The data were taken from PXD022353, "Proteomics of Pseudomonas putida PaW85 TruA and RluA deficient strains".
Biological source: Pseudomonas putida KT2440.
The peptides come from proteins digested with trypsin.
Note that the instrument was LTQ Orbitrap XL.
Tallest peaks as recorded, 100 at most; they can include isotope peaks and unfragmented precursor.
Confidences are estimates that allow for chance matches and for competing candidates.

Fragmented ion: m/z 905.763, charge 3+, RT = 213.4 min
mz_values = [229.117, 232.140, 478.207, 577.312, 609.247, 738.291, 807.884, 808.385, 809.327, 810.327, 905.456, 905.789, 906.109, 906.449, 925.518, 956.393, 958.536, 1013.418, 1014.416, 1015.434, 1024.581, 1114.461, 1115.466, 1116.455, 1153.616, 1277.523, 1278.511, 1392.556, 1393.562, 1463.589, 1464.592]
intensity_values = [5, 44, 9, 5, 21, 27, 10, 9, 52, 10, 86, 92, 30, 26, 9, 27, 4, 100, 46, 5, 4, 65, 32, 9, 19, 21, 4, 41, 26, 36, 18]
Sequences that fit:
#1 LLKDNGVNAVEVADYTGFAEMMDGR	confident
Mods: none | Explained intensity: 69% | Protein match: Bifunctional purine biosynthesis protein PurH (purH, Q88DK3) | Protein positions: 46-70 | Protein's organism: Pseudomonas putida | Measured neutral mass: 2714.267 Da | Stretches of unproven order: L1-A9, M22-D23, G24-R25
Annotated peaks: 229.117 = internal VE | 232.140 = y2 | 478.207 = y4 | 577.312 = b11++ | 609.247 = y5 | 738.291 = y6 | 809.327 = y7 | 810.327 = y7 isotope | 925.518 = b9 | 956.393 = y8 | 1013.418 = y9 | 1014.416 = y9 isotope | 1024.581 = b10 | 1114.461 = y10 | 1115.466 = y10 isotope | 1153.616 = b11 | 1277.523 = y11 | 1392.556 = y12 | 1393.562 = y12 isotope | 1463.589 = y13 | 1464.592 = y13 isotope